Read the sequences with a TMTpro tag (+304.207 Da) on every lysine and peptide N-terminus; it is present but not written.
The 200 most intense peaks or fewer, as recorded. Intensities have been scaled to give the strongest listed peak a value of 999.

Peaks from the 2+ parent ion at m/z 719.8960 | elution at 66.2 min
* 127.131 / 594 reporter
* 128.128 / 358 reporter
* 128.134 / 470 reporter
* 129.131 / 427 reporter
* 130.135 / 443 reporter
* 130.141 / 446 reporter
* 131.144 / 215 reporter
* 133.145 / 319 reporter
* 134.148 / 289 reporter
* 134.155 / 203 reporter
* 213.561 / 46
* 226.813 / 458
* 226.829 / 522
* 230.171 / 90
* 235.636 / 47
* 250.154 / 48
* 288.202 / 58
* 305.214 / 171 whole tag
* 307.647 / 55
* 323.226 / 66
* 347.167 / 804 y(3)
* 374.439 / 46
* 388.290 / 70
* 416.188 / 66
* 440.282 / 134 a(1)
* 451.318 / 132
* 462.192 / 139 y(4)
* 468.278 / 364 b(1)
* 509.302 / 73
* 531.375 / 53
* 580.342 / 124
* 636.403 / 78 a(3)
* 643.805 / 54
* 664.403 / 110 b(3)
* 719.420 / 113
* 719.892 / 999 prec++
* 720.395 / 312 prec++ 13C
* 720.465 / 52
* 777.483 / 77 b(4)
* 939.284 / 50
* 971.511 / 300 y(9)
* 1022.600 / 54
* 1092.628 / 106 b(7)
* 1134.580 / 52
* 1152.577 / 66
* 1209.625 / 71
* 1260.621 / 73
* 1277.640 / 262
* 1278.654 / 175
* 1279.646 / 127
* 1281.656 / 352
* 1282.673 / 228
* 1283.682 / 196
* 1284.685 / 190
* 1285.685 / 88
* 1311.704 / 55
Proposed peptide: YPVLLSN[Deamidated]GDR [very high, 99%]
Chemical formula: C58[13C]7H104N14[15N]2O20; Mass error: -1.0 ppm; Explained intensity: 64%; Bonds covered: 5 of 9; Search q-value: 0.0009; From protein: Aminopeptidase N (pepN, Q6MK88); Organism: Bdellovibrio bacteriovorus; Observed mass: 1437.777 Da; Order taken from the database: P2-V3, L5-S6, G8-R10

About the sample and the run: Enzyme: trypsin. Instrument used: Orbitrap Fusion Lumos.